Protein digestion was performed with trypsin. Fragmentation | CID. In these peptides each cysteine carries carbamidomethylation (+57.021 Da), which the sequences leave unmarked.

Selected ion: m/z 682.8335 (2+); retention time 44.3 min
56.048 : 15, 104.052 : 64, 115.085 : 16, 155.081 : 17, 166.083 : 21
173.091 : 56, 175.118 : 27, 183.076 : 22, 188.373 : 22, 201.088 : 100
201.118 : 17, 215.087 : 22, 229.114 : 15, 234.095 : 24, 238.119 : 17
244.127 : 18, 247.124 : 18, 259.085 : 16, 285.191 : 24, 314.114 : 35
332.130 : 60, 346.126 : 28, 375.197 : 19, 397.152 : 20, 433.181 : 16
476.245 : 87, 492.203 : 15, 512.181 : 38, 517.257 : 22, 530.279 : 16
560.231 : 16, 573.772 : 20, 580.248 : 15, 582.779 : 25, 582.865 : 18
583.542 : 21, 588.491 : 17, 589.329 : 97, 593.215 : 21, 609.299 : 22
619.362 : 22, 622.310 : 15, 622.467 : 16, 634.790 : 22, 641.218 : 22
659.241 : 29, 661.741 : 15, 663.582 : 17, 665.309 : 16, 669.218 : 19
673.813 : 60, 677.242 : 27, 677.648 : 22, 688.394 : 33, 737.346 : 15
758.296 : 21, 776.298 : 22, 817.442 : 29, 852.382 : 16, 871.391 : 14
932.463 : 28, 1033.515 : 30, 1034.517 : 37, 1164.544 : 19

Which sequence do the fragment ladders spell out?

The precursor ion (m/z 682.8335, charge 2+) has a neutral mass of 1363.652 Da.

y series, C-terminal end first, starting from the mass of water plus a proton (19.018):
y1 175.118: +156.100 = R
y3 375.197: +200.079 = a gap (could be A + E, in either order)
y4 476.245: +101.048 = T
y5 589.329: +113.084 = L/I
y6 688.394: +99.065 = V
y7 817.442: +129.048 = E
y8 932.463: +115.021 = D
y9 1033.515: +101.052 = T
y10 1164.544: +131.029 = M
MH+ exceeds the last y ion by 200.12, corresponding to a gap (could be L/I + S, or T + V, in either order)

Beginning at a proton (1.007), read the b ions from the N-terminus:
b2 201.088: +200.081 = a gap (could be A + E, in either order)
b3 332.130: +131.042 = M
b4 433.181: +101.051 = T
b6 677.242: +244.061 = a gap (could be D + E, in either order)
b7 776.298: +99.056 = V

Sequence with mass gaps: [gap 200.081]MTDEVLT[gap 200.079]R. Any L could be I.

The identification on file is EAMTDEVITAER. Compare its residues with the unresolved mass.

- EA: calculated 200.080, observed 200.081
- AE: calculated 200.080, observed 200.079
Its calculated mass is 1363.629 Da, and the precursor gives 1363.652.

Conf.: probable, 90%
Annotated peaks: 104.052 = M immonium, 173.091 = a2, 175.118 = y1, 183.076 = b2-H2O, 201.088 = b2, 314.114 = b3-H2O, 332.130 = b3, 346.126 = int TDE, 375.197 = y3, 433.181 = b4, 476.245 = y4, 517.257 = y9++, 573.772 = y10-H2O++, 582.779 = y10++, 589.329 = y5, 609.299 = y11-H2O++, 659.241 = b6-H2O, 673.813 = parent-H2O++, 677.242 = b6, 688.394 = y6, 758.296 = b7-H2O, 776.298 = b7, 817.442 = y7, 871.391 = b8-H2O, 932.463 = y8, 1033.515 = y9, 1034.517 = y9 13C, 1164.544 = y10